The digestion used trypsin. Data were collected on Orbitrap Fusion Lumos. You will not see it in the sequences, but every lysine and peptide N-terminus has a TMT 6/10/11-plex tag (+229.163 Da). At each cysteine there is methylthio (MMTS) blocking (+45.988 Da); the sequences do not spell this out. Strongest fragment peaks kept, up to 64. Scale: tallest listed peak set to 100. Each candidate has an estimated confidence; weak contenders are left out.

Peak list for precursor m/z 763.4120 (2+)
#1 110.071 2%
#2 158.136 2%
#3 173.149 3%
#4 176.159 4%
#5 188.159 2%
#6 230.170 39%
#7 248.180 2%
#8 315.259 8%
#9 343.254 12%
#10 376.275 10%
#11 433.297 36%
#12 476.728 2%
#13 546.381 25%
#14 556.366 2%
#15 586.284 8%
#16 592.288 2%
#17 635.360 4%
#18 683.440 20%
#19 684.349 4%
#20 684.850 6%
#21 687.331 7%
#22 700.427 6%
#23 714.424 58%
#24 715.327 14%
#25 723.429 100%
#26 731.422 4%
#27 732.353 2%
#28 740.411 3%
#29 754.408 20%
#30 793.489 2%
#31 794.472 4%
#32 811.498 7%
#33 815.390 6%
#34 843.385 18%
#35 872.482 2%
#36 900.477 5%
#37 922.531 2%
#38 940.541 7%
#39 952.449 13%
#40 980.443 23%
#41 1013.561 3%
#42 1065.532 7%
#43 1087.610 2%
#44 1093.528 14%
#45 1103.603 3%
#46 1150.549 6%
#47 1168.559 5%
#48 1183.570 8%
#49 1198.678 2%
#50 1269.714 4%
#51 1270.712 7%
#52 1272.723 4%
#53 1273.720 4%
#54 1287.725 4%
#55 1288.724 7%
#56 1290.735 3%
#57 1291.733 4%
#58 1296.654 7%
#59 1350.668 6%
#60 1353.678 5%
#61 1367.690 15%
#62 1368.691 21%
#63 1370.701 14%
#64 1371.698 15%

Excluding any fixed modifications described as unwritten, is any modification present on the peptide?
Yes. Present: phosphorylation on Y2.

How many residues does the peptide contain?
It has 8 residues.

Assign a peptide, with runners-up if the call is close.
LY[Phospho]EQHLGK (very high)

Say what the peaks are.
110.071 (H immonium); 230.170 (intact tag); 315.259 (a1); 343.254 (b1); 376.275 (y1); 433.297 (y2); 546.381 (y3); 586.284 (b2); 592.288 (y7(2+)); 683.440 (y4); 687.331 (a3); 714.424 (precursor-H3PO4(2+)); 715.327 (b3); 754.408 (precursor-H2O(2+)); 794.472 (y5-NH3); 811.498 (y5); 815.390 (a4); 843.385 (b4); 922.531 (y6-H2O); 940.541 (y6); 952.449 (a5); 980.443 (b5); 1065.532 (a6); 1093.528 (b6); 1150.549 (b7); 1183.570 (y7)